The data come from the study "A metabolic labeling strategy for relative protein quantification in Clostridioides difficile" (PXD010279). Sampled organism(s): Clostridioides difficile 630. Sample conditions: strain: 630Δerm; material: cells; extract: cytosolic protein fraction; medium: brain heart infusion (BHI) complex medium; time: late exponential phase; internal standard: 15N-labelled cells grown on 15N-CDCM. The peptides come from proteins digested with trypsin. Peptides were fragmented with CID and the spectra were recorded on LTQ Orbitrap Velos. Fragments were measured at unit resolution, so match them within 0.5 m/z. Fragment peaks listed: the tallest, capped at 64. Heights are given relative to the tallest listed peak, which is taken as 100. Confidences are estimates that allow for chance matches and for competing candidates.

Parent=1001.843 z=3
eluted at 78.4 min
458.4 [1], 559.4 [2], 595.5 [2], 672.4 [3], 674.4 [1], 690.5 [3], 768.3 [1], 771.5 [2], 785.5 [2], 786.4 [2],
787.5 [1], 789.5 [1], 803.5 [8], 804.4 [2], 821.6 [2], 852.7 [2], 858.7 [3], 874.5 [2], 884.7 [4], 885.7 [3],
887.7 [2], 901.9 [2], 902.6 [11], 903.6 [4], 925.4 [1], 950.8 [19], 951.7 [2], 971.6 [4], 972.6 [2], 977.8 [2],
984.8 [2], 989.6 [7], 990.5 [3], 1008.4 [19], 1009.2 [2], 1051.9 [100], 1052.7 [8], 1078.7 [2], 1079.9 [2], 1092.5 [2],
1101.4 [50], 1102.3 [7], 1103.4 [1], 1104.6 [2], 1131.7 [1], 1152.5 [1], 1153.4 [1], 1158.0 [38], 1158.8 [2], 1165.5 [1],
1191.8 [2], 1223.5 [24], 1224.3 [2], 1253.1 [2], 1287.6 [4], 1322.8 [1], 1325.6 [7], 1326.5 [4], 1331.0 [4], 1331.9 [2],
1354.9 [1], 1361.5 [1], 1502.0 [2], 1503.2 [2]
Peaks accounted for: y7 (821.6), y9 (977.8), y10 (1078.7), y13 (1502.0), y17^2 (950.8), y18^2 (1008.4), y19^2 (1051.9), y20^2 (1101.4), y21^2 (1158.0), y22^2 (1223.5), y24^2 (1331.0), b7 (803.5), b8 (902.6), b9 (989.6), b6-H2O (672.4), b7-NH3 (786.4), b9-H2O (971.6), b7-NH3+i (787.5), b7+i (804.4), b8+i (903.6), b9+i (990.5), y10+i (1079.9), y13+i (1503.2)
Potential peptides:
- DDISQMLVSDPTSIFYLTGVLIHPGER, 99%
PTMs: none
Formula: C134H211N33O43S
Matched intensity: 76%
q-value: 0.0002
Protein match: Peptidase, M24 family (CD630_26130, Q182U6)
Residues: 16-42
Protein's organism: Clostridioides difficile
Precursor neutral mass: 3002.507 Da
Stretches of unproven order: D1-I3, S4-Q5, P11-I14, F15-L17, G19-V20, L21-R27